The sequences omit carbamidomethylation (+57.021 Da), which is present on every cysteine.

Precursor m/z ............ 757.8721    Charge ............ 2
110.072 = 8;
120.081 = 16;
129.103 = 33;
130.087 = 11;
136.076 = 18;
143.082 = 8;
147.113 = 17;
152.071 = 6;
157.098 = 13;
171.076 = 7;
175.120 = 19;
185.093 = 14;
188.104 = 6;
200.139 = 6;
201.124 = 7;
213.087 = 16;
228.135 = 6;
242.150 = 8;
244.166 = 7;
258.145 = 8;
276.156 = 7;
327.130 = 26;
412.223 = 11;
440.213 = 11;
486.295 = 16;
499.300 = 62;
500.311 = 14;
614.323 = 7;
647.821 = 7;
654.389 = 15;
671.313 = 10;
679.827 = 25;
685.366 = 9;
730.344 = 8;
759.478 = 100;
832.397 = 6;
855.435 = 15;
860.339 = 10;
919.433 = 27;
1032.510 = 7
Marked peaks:
499.300 → y(4)
129.103 → a(2)
919.433 → y(8)
327.130 → internal PDN
679.827 → y(12)^2
175.120 → y(1)
855.435 → y(8)-CH4SO
157.098 → b(2)
440.213 → internal PDNL
671.313 → y(12)-NH3^2
685.366 → y(6)
1032.510 → y(9)
614.323 → y(5)
647.821 → y(12)-CH4SO^2
832.397 → y(7)
Proposed sequence: GVPDNLSM[Oxidation]ADPNIR, 99%
Modifications: oxidation on M8; Error: +6.7 ppm; Bond coverage: 8 of 13; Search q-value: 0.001; Source protein: Stimulator of interferon genes protein (STING1, Q86WV6); Neutral mass: 1513.730 Da

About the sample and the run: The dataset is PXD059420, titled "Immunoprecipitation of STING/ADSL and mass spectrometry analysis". Sample species: Homo sapiens. The sample: strain: BT-549; material: cells; genotype: Flag-STING expression; treatment: anti-Flag immunoprecipitation. Proteins were digested with trypsin. Mass spectrometer: LTQ Orbitrap Elite. Fragmentation method: HCD.